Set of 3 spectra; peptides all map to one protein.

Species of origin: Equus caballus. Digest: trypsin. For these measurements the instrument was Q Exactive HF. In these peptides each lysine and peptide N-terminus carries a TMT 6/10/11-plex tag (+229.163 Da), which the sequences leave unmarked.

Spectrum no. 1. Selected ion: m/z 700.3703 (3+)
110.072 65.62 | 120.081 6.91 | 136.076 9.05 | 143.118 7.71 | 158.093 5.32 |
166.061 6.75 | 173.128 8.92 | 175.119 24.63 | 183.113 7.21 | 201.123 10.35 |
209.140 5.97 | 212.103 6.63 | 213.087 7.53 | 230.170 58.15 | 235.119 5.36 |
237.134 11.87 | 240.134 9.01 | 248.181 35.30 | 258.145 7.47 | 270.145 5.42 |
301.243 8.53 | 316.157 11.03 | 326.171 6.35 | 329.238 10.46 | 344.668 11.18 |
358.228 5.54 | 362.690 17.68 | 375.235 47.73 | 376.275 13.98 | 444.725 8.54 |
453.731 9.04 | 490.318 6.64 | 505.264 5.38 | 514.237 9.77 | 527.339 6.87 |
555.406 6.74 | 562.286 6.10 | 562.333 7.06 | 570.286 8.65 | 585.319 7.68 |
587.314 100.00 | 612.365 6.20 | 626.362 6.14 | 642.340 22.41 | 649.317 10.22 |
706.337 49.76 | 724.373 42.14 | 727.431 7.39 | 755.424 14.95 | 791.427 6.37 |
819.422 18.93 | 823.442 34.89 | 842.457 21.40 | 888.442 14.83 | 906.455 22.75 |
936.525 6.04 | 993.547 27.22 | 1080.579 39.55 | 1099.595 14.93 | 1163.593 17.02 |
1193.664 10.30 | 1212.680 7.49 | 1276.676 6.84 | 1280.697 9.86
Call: AGM[Oxidation]GSGLSLSGIVHPDLSR (secure)
Fragment ions:
110.072 65.62 "immonium H" | 120.081 6.91 "?" | 136.076 9.05 "?" | 143.118 7.71 "?" | 158.093 5.32 "y1-NH3" |
166.061 6.75 "?" | 173.128 8.92 "int LS-CO" | 175.119 24.63 "y1" | 183.113 7.21 "int LS-H2O" | 201.123 10.35 "int LS" |
209.140 5.97 "int VH-CO" | 212.103 6.63 "?" | 213.087 7.53 "int PD" | 230.170 58.15 "tag ion" | 235.119 5.36 "int HP" |
237.134 11.87 "int VH" | 240.134 9.01 "int SGL-H2O" | 248.181 35.30 "?" | 258.145 7.47 "int SGL" | 270.145 5.42 "?" |
301.243 8.53 "?" | 316.157 11.03 "?" | 326.171 6.35 "int PDL" | 329.238 10.46 "?" | 344.668 11.18 "?" |
358.228 5.54 "b2" | 362.690 17.68 "y6^2" | 375.235 47.73 "y3" | 376.275 13.98 "?" | 444.725 8.54 "?" |
453.731 9.04 "?" | 490.318 6.64 "?" | 505.264 5.38 "b3" | 514.237 9.77 "?" | 527.339 6.87 "?" |
555.406 6.74 "?" | 562.286 6.10 "b4" | 562.333 7.06 "?" | 570.286 8.65 "y5-NH3" | 585.319 7.68 "b5-CH4SO" |
587.314 100.00 "y5" | 612.365 6.20 "?" | 626.362 6.14 "?" | 642.340 22.41 "b6-CH4SO" | 649.317 10.22 "b5" |
706.337 49.76 "b6" | 724.373 42.14 "y6" | 727.431 7.39 "?" | 755.424 14.95 "b7-CH4SO" | 791.427 6.37 "a7" |
819.422 18.93 "b7" | 823.442 34.89 "y7" | 842.457 21.40 "b8-CH4SO" | 888.442 14.83 "b8-H2O" | 906.455 22.75 "b8" |
936.525 6.04 "y8" | 993.547 27.22 "y9" | 1080.579 39.55 "y10" | 1099.595 14.93 "b11-CH4SO" | 1163.593 17.02 "b11" |
1193.664 10.30 "y11" | 1212.680 7.49 "b12-CH4SO" | 1276.676 6.84 "b12" | 1280.697 9.86 "y12"

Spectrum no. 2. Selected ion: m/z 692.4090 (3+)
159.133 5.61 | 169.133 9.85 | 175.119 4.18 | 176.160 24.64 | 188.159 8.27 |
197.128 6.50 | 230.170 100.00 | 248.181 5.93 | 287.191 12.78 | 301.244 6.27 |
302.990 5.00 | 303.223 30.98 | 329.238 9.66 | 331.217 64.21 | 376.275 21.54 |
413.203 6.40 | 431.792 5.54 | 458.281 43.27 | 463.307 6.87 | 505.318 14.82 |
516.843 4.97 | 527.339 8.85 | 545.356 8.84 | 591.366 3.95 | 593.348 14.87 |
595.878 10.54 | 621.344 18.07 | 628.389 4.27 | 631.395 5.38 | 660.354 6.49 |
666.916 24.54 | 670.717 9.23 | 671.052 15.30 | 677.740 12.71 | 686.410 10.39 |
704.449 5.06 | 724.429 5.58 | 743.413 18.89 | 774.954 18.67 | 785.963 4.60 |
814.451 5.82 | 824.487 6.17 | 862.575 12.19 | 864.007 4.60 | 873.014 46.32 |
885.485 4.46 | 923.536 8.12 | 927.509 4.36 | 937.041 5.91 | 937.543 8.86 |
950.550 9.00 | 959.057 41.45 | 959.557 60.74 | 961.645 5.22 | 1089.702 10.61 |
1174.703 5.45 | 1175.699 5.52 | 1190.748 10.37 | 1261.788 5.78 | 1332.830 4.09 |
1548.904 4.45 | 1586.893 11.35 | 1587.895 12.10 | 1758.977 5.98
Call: TPVTDAATGAVKEK (secure)
Fragment ions:
159.133 5.61 "?" | 169.133 9.85 "int PV-CO" | 175.119 4.18 "?" | 176.160 24.64 "?" | 188.159 8.27 "?" |
197.128 6.50 "int PV" | 230.170 100.00 "tag ion" | 248.181 5.93 "?" | 287.191 12.78 "?" | 301.244 6.27 "?" |
302.990 5.00 "?" | 303.223 30.98 "a1" | 329.238 9.66 "?" | 331.217 64.21 "b1" | 376.275 21.54 "y1" |
413.203 6.40 "int PVTD" | 431.792 5.54 "y3^2" | 458.281 43.27 "?" | 463.307 6.87 "?" | 505.318 14.82 "y2" |
516.843 4.97 "y5^2" | 527.339 8.85 "b3" | 545.356 8.84 "y6^2" | 591.366 3.95 "?" | 593.348 14.87 "?" |
595.878 10.54 "y7^2" | 621.344 18.07 "?" | 628.389 4.27 "b4" | 631.395 5.38 "y8^2" | 660.354 6.49 "?" |
666.916 24.54 "y9^2" | 670.717 9.23 "?" | 671.052 15.30 "?" | 677.740 12.71 "?" | 686.410 10.39 "precursor-H2O^3" |
704.449 5.06 "?" | 724.429 5.58 "y10^2" | 743.413 18.89 "b5" | 774.954 18.67 "y11^2" | 785.963 4.60 "b12^2" |
814.451 5.82 "b6" | 824.487 6.17 "y12^2" | 862.575 12.19 "y3" | 864.007 4.60 "y13-H2O^2" | 873.014 46.32 "y13^2" |
885.485 4.46 "b7" | 923.536 8.12 "?" | 927.509 4.36 "?" | 937.041 5.91 "?" | 937.543 8.86 "?" |
950.550 9.00 "?" | 959.057 41.45 "?" | 959.557 60.74 "?" | 961.645 5.22 "y4" | 1089.702 10.61 "y6" |
1174.703 5.45 "?" | 1175.699 5.52 "?" | 1190.748 10.37 "y7" | 1261.788 5.78 "y8" | 1332.830 4.09 "y9" |
1548.904 4.45 "y11" | 1586.893 11.35 "?" | 1587.895 12.10 "?" | 1758.977 5.98 "?"

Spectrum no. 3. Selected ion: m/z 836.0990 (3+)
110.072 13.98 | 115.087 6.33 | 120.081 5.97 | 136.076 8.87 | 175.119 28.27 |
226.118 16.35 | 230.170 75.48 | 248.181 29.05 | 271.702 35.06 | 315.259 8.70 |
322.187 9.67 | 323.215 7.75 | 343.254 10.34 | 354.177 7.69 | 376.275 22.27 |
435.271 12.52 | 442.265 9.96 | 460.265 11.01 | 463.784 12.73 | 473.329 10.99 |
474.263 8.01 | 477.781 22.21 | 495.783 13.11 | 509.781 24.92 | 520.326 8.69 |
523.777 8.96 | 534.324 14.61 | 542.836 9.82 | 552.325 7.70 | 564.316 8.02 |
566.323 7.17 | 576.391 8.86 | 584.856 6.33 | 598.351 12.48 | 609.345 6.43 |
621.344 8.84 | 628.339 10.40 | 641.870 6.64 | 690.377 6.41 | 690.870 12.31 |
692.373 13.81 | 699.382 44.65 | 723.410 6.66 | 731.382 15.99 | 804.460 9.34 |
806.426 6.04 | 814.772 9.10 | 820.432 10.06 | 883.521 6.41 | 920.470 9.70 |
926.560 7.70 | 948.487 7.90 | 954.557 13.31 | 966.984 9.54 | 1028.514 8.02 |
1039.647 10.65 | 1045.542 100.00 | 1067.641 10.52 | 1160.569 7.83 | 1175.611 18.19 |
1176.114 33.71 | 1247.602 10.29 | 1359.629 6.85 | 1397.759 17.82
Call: IRETM[Oxidation]AALQSDPQQQELFR (secure)
Fragment ions:
110.072 13.98 "?" | 115.087 6.33 "?" | 120.081 5.97 "immonium F" | 136.076 8.87 "?" | 175.119 28.27 "y1" |
226.118 16.35 "?" | 230.170 75.48 "tag ion" | 248.181 29.05 "?" | 271.702 35.06 "?" | 315.259 8.70 "a1" |
322.187 9.67 "y2" | 323.215 7.75 "?" | 343.254 10.34 "b1" | 354.177 7.69 "int PQQ" | 376.275 22.27 "?" |
435.271 12.52 "y3" | 442.265 9.96 "?" | 460.265 11.01 "?" | 463.784 12.73 "?" | 473.329 10.99 "?" |
474.263 8.01 "b6^2" | 477.781 22.21 "?" | 495.783 13.11 "?" | 509.781 24.92 "b7^2" | 520.326 8.69 "?" |
523.777 8.96 "?" | 534.324 14.61 "?" | 542.836 9.82 "?" | 552.325 7.70 "?" | 564.316 8.02 "y4" |
566.323 7.17 "b8^2" | 576.391 8.86 "?" | 584.856 6.33 "?" | 598.351 12.48 "?" | 609.345 6.43 "?" |
621.344 8.84 "b9-H2O^2" | 628.339 10.40 "?" | 641.870 6.64 "?" | 690.377 6.41 "?" | 690.870 12.31 "?" |
692.373 13.81 "y5" | 699.382 44.65 "?" | 723.410 6.66 "?" | 731.382 15.99 "b11^2" | 804.460 9.34 "?" |
806.426 6.04 "?" | 814.772 9.10 "precursor-CH4SO^3" | 820.432 10.06 "y6" | 883.521 6.41 "b6-CH4SO" | 920.470 9.70 "?" |
926.560 7.70 "?" | 948.487 7.90 "y7" | 954.557 13.31 "b7-CH4SO" | 966.984 9.54 "?" | 1028.514 8.02 "y8-NH3" |
1039.647 10.65 "?" | 1045.542 100.00 "y8" | 1067.641 10.52 "b8-CH4SO" | 1160.569 7.83 "y9" | 1175.611 18.19 "?" |
1176.114 33.71 "?" | 1247.602 10.29 "y10" | 1359.629 6.85 "?" | 1397.759 17.82 "b11-CH4SO"

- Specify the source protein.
  Very long-chain specific acyl-CoA dehydrogenase, mitochondrial (ACADVL, A0A3Q2H2J1).

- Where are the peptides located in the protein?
  TPVTDAATGAVKEK (265-278), AGMGSGLSLSGIVHPDLSR (601-619), IRETMAALQSDPQQQELFR (702-720).

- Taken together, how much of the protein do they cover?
  52/743 residues (7%).